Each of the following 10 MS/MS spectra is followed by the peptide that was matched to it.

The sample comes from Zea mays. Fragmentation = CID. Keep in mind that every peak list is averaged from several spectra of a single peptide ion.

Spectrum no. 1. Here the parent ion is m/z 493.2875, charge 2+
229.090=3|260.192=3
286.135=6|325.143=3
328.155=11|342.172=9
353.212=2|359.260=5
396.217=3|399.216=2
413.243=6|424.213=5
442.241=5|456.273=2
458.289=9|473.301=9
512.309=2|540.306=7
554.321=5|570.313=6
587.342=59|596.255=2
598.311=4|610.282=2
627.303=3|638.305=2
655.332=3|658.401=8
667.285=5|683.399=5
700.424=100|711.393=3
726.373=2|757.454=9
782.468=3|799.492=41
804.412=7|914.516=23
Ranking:
1. ADVLNNVLK (prob. 0.99)
Formula: C43H76N12O14
Calculated mass: 984.5604 Da
Order not shown by the fragments: L8-K9
Fragment assignments:
260.19: y(2)+
359.26: y(3)+
473.30: y(4)+
587.34: y(5)+
700.42: y(6)+
799.49: y(7)+
914.52: y(8)+
286.14: b(3)+
399.22: b(4)+
627.30: b(6)+
726.37: b(7)+
456.27: y(4)-NH3+
570.31: y(5)-NH3+
683.40: y(6)-NH3+
782.47: y(7)-NH3+
229.09: int NN
328.16: int NNV
342.17: int LNN

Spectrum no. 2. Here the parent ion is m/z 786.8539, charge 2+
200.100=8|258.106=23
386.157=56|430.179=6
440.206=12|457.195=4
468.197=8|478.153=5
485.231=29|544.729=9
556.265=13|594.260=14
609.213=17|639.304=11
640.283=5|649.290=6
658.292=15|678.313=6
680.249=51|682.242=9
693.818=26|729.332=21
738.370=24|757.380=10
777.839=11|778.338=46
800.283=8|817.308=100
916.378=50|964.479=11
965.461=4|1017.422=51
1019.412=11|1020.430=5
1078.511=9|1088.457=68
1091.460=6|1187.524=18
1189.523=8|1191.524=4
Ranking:
1. DAAQVATVHANC(+57.02)C(+57.02)R (prob. 0.99)
Formula: C61H101N23O22S2
Calculated mass: 1571.6933 Da
Order not shown by the fragments: C12-R14
Fragment assignments:
609.21: y(4)+
680.25: y(5)+
817.31: y(6)+
916.38: y(7)+
1017.42: y(8)+
1088.46: y(9)+
544.73: y(9)++
1187.52: y(10)+
594.26: y(10)++
658.29: y(11)++
693.82: y(12)++
729.33: y(13)++
258.11: b(3)+
386.16: b(4)+
485.23: b(5)+
556.27: b(6)+
964.48: b(10)+
1078.51: b(11)+
478.15: y(3)-NH3+
800.28: y(6)-NH3+
649.29: y(11)-H2O++
468.20: b(5)-NH3+
639.30: b(7)-H2O+
640.28: b(7)-NH3+
738.37: b(8)-H2O+
777.84: precursor-H2O++
778.34: precursor-NH3++
200.10: int AQ

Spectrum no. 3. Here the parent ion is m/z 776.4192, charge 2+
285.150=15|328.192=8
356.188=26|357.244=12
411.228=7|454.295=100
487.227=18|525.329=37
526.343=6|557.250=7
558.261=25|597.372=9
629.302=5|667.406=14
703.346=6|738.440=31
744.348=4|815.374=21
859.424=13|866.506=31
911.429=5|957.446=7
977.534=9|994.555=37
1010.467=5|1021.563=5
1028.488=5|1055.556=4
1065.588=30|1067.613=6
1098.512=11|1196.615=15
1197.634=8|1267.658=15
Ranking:
1. AAAAAMAQQAAAAPPLK (prob. 0.99)
Formula: C67H114N20O20S
Calculated mass: 1550.8239 Da
Order not shown by the fragments: P15-K17
Fragment assignments:
357.24: y(3)+
454.30: y(4)+
525.33: y(5)+
667.41: y(7)+
738.44: y(8)+
866.51: y(9)+
994.56: y(10)+
1065.59: y(11)+
1196.62: y(12)+
1267.66: y(13)+
285.15: b(4)+
356.19: b(5)+
487.23: b(6)+
558.26: b(7)+
1098.51: b(13)+
977.53: y(10)-NH3+
1010.47: b(12)-NH3+
328.19: a(5)+
1197.63: y(12)+ 13C

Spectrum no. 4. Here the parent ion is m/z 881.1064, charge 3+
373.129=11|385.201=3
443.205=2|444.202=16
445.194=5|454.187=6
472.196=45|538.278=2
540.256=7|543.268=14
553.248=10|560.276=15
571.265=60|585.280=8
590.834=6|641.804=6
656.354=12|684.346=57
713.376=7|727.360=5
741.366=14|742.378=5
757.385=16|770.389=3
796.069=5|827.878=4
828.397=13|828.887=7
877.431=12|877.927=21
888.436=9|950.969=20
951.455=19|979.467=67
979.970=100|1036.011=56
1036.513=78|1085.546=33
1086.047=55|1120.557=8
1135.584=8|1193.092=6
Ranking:
1. AGEDVVIGFVDSGIYPQHPSFAAHK (prob. 0.90)
Formula: C121H177N31O36
Calculated mass: 2640.2973 Da
Order not shown by the fragments: A1-D4, S12-I14, P16-H18, P19-K25
Fragment assignments:
757.39: y(7)+
560.28: y(10)++
641.80: y(11)++
770.39: y(14)++
827.88: y(15)++
877.43: y(16)++
950.97: y(17)++
979.47: y(18)++
1036.01: y(19)++
1085.55: y(20)++
373.13: b(4)+
472.20: b(5)+
571.27: b(6)+
684.35: b(7)+
741.37: b(8)+
888.44: b(9)+
454.19: b(5)-H2O+
553.25: b(6)-H2O+
444.20: a(5)+
543.27: a(6)+
656.35: a(7)+
713.38: a(8)+
443.21: int EDVV
742.38: b(8)+ 13C
877.93: y(16)++ 13C
951.46: y(17)++ 13C
979.97: y(18)++ 13C
1036.51: y(19)++ 13C
1086.05: y(20)++ 13C

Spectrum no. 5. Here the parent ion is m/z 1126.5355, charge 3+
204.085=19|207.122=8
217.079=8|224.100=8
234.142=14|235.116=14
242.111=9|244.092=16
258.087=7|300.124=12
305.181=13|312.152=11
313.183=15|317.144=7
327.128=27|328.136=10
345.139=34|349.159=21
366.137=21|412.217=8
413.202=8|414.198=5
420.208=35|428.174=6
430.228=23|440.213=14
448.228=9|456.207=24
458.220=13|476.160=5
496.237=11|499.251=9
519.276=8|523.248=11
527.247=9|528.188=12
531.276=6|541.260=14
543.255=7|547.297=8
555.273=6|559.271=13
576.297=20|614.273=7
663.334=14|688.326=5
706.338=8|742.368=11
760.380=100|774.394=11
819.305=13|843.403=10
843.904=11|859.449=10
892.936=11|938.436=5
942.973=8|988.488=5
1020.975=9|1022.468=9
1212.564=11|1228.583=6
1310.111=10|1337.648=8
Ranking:
1. AGDTITFKNNAGFPHNVVFDEDEVPSGVDASK (prob. 0.99)
Formula: C148H221N39O52
Calculated mass: 3376.5848 Da
Order not shown by the fragments: A1-D3, K8-F13, P14-N16, V18-D22, S31-K32
Fragment assignments:
234.14: y(2)+
305.18: y(3)+
420.21: y(4)+
519.28: y(5)+
576.30: y(6)+
663.33: y(7)+
760.38: y(8)+
859.45: y(9)+
430.23: y(9)++
988.49: y(10)+
1020.98: y(19)++
244.09: b(3)+
345.14: b(4)+
458.22: b(5)+
559.27: b(6)+
706.34: b(7)+
1337.65: b(13)+
843.40: b(16)++
892.94: b(17)++
742.37: y(8)-H2O+
543.26: y(11)-H2O++
327.13: b(4)-H2O+
440.21: b(5)-H2O+
541.26: b(6)-H2O+
688.33: b(7)-H2O+
523.25: b(10)-NH3++
317.14: a(4)+
531.28: a(6)+
207.12: int PH-CO
217.08: int DT
224.10: int PSG-H2O
235.12: int PH
242.11: int PSG
300.12: int NNA
313.18: int NVV
349.16: int PHN
413.20: int EVPS
448.23: int PHNV
456.21: int PSGVD
527.25: int PSGVDA
547.30: int PHNVV
328.14: b(4)-H2O+ 13C
843.90: b(16)++ 13C

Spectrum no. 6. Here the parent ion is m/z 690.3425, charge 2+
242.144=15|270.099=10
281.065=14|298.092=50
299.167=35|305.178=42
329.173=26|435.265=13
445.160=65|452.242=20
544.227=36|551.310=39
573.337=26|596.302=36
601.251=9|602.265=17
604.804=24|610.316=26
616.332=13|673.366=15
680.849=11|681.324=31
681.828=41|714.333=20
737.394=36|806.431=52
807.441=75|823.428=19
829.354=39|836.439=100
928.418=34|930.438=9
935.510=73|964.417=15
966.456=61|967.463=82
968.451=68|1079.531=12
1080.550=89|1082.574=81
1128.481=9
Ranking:
1. C(+57.02)HFVGIDVFTGK (prob. 0.99)
Formula: C63H94N16O17S
Calculated mass: 1378.6704 Da
Order not shown by the fragments: T10-K12
Fragment assignments:
305.18: y(3)+
452.24: y(4)+
551.31: y(5)+
836.44: y(8)+
935.51: y(9)+
1082.57: y(10)+
610.32: y(11)++
298.09: b(2)+
445.16: b(3)+
544.23: b(4)+
601.25: b(5)+
714.33: b(6)+
829.35: b(7)+
928.42: b(8)+
270.10: a(2)+
681.32: precursor-H2O++
681.83: precursor-NH3++

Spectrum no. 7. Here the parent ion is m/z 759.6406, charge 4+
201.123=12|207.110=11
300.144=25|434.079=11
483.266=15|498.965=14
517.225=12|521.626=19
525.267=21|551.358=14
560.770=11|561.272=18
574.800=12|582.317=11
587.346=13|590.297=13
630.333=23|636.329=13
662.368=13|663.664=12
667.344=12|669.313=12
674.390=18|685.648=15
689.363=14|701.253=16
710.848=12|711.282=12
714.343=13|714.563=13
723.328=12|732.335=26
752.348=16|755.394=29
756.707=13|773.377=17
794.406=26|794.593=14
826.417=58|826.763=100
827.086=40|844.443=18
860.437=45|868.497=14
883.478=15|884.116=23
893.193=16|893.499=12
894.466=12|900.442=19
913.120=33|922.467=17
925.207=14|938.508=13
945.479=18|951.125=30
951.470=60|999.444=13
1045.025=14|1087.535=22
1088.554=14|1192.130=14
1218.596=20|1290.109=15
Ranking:
1. ALDSATPPWRPDLANVLMSLNHFVDQK (prob. 0.90)
Formula: C136H211N37O40S
Calculated mass: 3034.5335 Da
Order not shown by the fragments: A1-L2, S4-T6, P7-P11, D12-L13, A14-L17, S19-N21, F23-K27
Fragment assignments:
636.33: y(5)+
773.38: y(6)+
1087.54: y(9)+
1218.60: y(10)+
922.47: y(16)++
826.42: y(21)+++
951.13: y(25)+++
300.14: b(3)+
710.85: b(13)++
794.41: b(15)-H2O++
844.44: b(16)-NH3++
900.44: b(17)-H2O++
755.39: precursor-NH3++++
826.76: y(21)+++ 13C
827.09: y(21)+++ 13C2
951.47: y(25)+++ 13C
1088.55: y(9)+ 13C

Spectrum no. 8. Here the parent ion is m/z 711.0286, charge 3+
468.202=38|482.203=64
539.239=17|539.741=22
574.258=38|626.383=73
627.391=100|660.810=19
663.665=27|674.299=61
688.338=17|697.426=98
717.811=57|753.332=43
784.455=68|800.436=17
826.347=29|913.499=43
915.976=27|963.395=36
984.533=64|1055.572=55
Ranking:
1. AAC(+57.02)TEHGVHLAAESAPLAVAR (prob. 0.90)
Formula: C90H147N29O29S
Calculated mass: 2130.0640 Da
Order not shown by the fragments: C3-V8, P16-R21
Fragment assignments:
626.38: y(6)+
697.43: y(7)+
784.46: y(8)+
913.50: y(9)+
984.53: y(10)+
1055.57: y(11)+
663.67: y(19)+++
826.35: b(8)+
963.40: b(9)+
482.20: b(9)++
574.26: b(11)++
674.30: b(13)++
717.81: b(14)++
753.33: b(15)++

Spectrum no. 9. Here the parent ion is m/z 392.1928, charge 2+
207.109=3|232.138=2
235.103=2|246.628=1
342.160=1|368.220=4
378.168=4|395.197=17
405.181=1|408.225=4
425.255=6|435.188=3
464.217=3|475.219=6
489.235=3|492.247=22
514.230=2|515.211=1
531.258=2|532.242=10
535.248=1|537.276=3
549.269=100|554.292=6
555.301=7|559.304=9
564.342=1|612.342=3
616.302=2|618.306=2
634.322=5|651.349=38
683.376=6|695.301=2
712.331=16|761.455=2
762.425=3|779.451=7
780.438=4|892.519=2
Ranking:
1. AYGPYGR (prob. 0.99)
Formula: C36H50N10O10
Calculated mass: 782.3711 Da
Order not shown by the fragments: G6-R7
Fragment assignments:
232.14: y(2)+
395.20: y(3)+
492.25: y(4)+
246.63: y(4)++
549.27: y(5)+
712.33: y(6)+
235.10: b(2)+
378.17: y(3)-NH3+
475.22: y(4)-NH3+
532.24: y(5)-NH3+
695.30: y(6)-NH3+
207.11: a(2)+

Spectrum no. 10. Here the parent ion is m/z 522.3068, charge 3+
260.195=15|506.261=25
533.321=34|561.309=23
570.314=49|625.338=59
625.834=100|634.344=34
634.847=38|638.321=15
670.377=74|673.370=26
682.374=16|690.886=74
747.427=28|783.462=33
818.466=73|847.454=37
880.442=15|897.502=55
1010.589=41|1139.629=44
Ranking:
1. AILQELNLHSSVLK (prob. 0.99)
Formula: C70H121N19O21
Calculated mass: 1563.8984 Da
Order not shown by the fragments: S10-V12, L13-K14
Fragment assignments:
260.20: y(2)+
533.32: y(5)+
670.38: y(6)+
783.46: y(7)+
897.50: y(8)+
1010.59: y(9)+
1139.63: y(10)+
570.31: y(10)++
634.34: y(11)++
690.89: y(12)++
747.43: y(13)++
561.31: y(10)-H2O++
625.34: y(11)-H2O++
625.83: y(11)-NH3++
682.37: y(12)-NH3++
634.85: y(11)++ 13C